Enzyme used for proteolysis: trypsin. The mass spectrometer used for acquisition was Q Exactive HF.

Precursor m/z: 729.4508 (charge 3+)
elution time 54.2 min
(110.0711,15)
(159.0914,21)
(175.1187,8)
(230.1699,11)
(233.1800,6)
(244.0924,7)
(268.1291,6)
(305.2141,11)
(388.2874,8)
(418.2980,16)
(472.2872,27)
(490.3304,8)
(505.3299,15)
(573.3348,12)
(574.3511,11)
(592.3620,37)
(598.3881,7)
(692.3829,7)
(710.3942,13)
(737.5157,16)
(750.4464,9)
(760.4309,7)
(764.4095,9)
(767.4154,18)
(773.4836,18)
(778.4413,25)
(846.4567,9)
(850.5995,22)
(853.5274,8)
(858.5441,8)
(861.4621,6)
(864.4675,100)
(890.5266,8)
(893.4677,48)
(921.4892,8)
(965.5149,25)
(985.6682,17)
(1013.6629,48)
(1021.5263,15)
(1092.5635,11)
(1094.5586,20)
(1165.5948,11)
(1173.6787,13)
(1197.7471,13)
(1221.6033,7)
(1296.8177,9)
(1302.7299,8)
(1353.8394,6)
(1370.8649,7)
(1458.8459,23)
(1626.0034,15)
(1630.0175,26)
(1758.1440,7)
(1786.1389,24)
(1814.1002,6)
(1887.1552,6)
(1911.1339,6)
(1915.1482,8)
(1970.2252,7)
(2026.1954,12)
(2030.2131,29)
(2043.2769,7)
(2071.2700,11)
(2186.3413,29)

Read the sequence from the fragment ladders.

Converting the precursor at m/z 729.4508 (3+) to neutral mass gives 2185.331 Da.

b ladder, read from the N-terminal end, beginning with a proton (1.007):
b1 737.5157: +736.5084 = K(+304.21) with the terminal +304.21
b2 850.5995: +113.0838 = L/I
b3 1013.6629: +163.0634 = Y
b5 1197.7471: +184.0842 = maybe P + S; order not shown
b6 1296.8177: +99.0706 = V
b7 1353.8394: +57.0217 = G
b8 1786.1389: +432.2995 = K(+304.21)
b10 1970.2252: +184.0863 = maybe P + S; order not shown
b11 2071.2700: +101.0448 = T
Last b -> MH+ - H2O (whole peptide): 97.06 = P

These singly charged ions give only part of the sequence: (tmtpro)-K(tmtpro)LY{184.0842}VGK(tmtpro){184.0863}TP. Read L as L or I.

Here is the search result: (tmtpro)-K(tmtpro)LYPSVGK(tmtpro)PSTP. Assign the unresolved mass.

184.0842 Da is PS, whose residues add up to 184.085.
184.0863 Da is PS, whose residues add up to 184.085.
The whole peptide comes to 2185.329 Da, against 2185.331 measured.

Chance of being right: 99%
Fragment matches: 305.21 is cleaved tag, 737.52 is b1+, 850.60 is b2+, 890.53 is y6+, 985.67 is a3+, 1013.66 is b3+, 1173.68 is y9+, 1197.75 is b5+, 1296.82 is b6+, 1353.84 is b7+, 1758.14 is a8+, 1786.14 is b8+, 1970.23 is b10+, 2043.28 is a11+, 2071.27 is b11+, 2186.34 is precursor+
Likely also present: (tmtpro)-LSSWDQAETPGHTPSLR (3+, m/z 729.38): 175.12 is y1+, 472.29 is y4+, 505.33 is b2+, 573.33 is y5+, 592.36 is b3+, 710.39 is y6+, 767.42 is y7+, 778.44 is b4+, 864.47 is y8+, 893.47 is b5+, 965.51 is y9+, 1021.53 is b6+, 1092.56 is b7+, 1094.56 is y10+, 1165.59 is y11+, 1221.60 is b8+